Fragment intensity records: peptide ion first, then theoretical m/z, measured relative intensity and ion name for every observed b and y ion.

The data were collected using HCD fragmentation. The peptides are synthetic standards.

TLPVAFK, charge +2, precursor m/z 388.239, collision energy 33
147.113 634 y1
215.139 258 b2
281.173 401 y5 2+
294.181 738 y2
365.218 999 y3
464.287 432 y4
561.340 953 y5

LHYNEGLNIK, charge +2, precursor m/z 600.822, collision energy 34
147.113 167 y1
251.150 999 b2
260.197 87 y2
357.664 13 b6 2+
374.240 111 y3
414.206 128 b7 2+
414.214 128 b3
487.324 20 y4
544.280 383 y9 2+
544.345 102 y5
657.299 31 b5
673.388 63 y6
714.321 97 b6
787.431 213 y7
827.405 49 b7
941.448 120 b8
1054.532 11 b9
1087.553 21 y9

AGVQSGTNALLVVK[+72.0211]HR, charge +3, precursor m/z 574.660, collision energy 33
129.066 77 b2
175.119 508 y1
228.134 289 b3
306.185 68 y4 2+
312.178 184 y2
355.719 69 y5 2+
356.193 44 b4
412.261 72 y6 2+
468.803 31 y7 2+
500.246 41 b6
504.322 38 y8 2+
512.294 386 y3
561.343 111 y9 2+
611.362 748 y4
611.867 38 y10 2+
683.894 174 y12 2+
710.431 827 y5
747.923 59 y13 2+
786.374 98 b9
823.515 999 y6
936.599 460 y7
1007.636 168 y8
1121.679 102 y9
1222.727 25 y10
1279.748 31 y11
1366.780 39 y12

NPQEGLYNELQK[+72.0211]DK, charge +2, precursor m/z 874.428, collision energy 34
147.113 194 y1
212.103 212 b2
262.140 377 y2
340.162 475 b3
462.256 850 y3
469.204 176 b4
526.226 104 b5
590.314 495 y4
639.310 117 b6
703.398 515 y5
801.376 88 b13 2+
802.373 226 b7
817.407 217 y13 2+
832.441 341 y6
946.484 743 y7
1045.458 31 b9
1109.547 999 y8
1222.631 211 y9
1279.653 886 y10
1408.695 725 y11
1536.754 104 y12

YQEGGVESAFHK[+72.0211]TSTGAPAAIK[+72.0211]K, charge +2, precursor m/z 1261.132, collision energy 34
147.113 93 y1
292.129 172 b2
347.229 999 y2
460.313 184 y3
531.350 136 y4
535.215 67 b5
699.440 411 y6
827.499 60 y8
1015.578 74 y10
1068.463 56 b10
1116.626 119 y11
1205.522 75 b11
1316.742 69 y12
1405.638 110 b12
1453.801 53 y13

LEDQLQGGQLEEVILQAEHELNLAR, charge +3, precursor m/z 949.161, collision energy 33
175.119 171 y1
243.134 619 b2
246.156 84 y2
358.161 350 b3
359.240 73 y3
426.738 42 y7 2+
473.283 160 y4
486.219 485 b4
526.778 33 y9 2+
586.367 203 y5
590.807 40 y10 2+
599.304 233 b5
647.349 94 y11 2+
703.891 61 y12 2+
715.410 231 y6
727.362 75 b6
753.425 63 y13 2+
817.947 108 y14 2+
841.405 72 b8
852.469 483 y7
882.468 146 y15 2+
939.010 189 y16 2+
969.464 28 b9
981.511 317 y8
1003.039 25 y17 2+
1031.550 162 y18 2+
1052.548 730 y9
1060.061 495 y19 2+
1124.090 196 y20 2+
1180.607 829 y10
1293.691 999 y11
1302.175 32 y23 2+
1340.633 37 b12
1406.775 643 y12
1505.844 239 y13
1634.886 168 y14
1763.929 144 y15
1877.013 52 y16

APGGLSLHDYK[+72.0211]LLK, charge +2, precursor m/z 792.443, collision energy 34
147.113 999 y1
169.097 256 b2
226.119 292 b3
260.197 602 y2
283.140 422 b4
373.281 311 y3
396.224 238 b5
494.777 97 y7 2+
551.319 126 y8 2+
573.397 242 y4
594.835 141 y9 2+
596.340 109 b7
606.306 502 b11 2+
679.888 215 y11 2+
708.398 255 y12 2+
736.460 452 y5
756.925 995 y13 2+
848.426 222 b9
851.487 320 y6
988.546 936 y7
1011.489 235 b10
1101.630 422 y8
1188.662 757 y9
1211.605 354 b11
1324.690 320 b12
1415.789 443 y12
1437.774 157 b13

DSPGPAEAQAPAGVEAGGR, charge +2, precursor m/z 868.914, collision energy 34
175.119 144 y1
360.199 113 y4
489.242 103 y5
690.847 58 y15 2+
767.884 552 y17 2+
813.421 999 y9
884.458 501 y10
924.406 65 b10
1012.517 341 y11
1083.554 590 y12
1212.597 184 y13
1283.634 70 y14
1437.708 96 y16

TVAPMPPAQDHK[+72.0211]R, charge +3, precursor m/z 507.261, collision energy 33
175.119 83 y1
201.123 256 b2
256.651 7 y3 2+
272.160 54 b3
375.235 48 y2
378.193 5 y5 2+
413.712 30 y6 2+
462.238 232 y7 2+
510.765 999 y8 2+
512.294 95 y3
576.285 30 y9 2+
597.307 5 b6
624.811 9 y10 2+
627.321 29 y4
660.330 13 y11 2+
694.359 5 b7
755.379 34 y5
826.417 51 y6
923.469 215 y7
1020.522 208 y8
1151.563 26 y9

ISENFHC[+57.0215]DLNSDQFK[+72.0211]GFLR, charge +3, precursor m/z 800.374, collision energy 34
175.119 355 y1
201.123 188 b2
288.203 154 y2
330.166 12 b3
346.708 54 y5 2+
420.242 41 y6 2+
435.271 86 y3
444.209 23 b4
492.293 999 y4
591.277 27 b5
615.764 50 b10 2+
692.409 724 y5
728.336 84 b6
839.477 691 y6
967.536 444 y7
1082.563 237 y8
1169.595 237 y9
1283.638 148 y10
1396.722 52 y11
1511.749 50 y12

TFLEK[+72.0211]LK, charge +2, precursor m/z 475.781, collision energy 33
147.113 100 y1
249.123 285 b2
260.197 162 y2
351.723 15 y5 2+
362.207 33 b3
460.313 342 y3
589.356 423 y4
702.440 999 y5
849.508 100 y6

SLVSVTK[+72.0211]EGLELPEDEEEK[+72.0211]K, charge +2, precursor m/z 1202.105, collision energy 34
147.113 36 y1
201.123 379 b2
300.192 112 b3
347.229 264 y2
387.224 99 b4
476.271 97 y3
605.314 135 y4
734.357 181 y5
849.384 133 y6
978.426 37 y7
1075.479 999 y8
1188.563 250 y9
1317.606 73 y10
1430.690 28 y11
1487.711 189 y12
1616.754 70 y13
1917.917 30 y15

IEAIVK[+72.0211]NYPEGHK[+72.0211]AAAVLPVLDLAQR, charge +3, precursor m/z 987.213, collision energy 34
175.119 233 y1
243.134 473 b2
314.171 665 b3
374.215 80 y3
427.255 129 b4
487.299 303 y4
602.326 99 y5
715.410 72 y6
814.478 59 y7
911.531 999 y8
979.047 224 y18 2+
1024.615 292 y9
1060.579 61 y19 2+
1117.600 73 y20 2+
1123.683 123 y10
1194.720 257 y11
1217.658 141 y21 2+
1265.758 263 y12
1267.192 136 y22 2+
1336.795 208 y13
1536.911 114 y14

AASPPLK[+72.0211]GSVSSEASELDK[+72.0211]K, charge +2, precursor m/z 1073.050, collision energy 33
143.081 24 b2
147.113 72 y1
347.229 270 y2
462.256 102 y3
575.340 102 y4
704.383 40 y5
737.419 72 b7
791.415 68 y6
862.452 91 y7
909.970 71 y16 2+
958.497 999 y17 2+
991.494 46 y8
1078.526 53 y9
1165.558 165 y10
1351.659 54 y12
1408.680 377 y13
1608.796 101 y14
1818.933 54 y16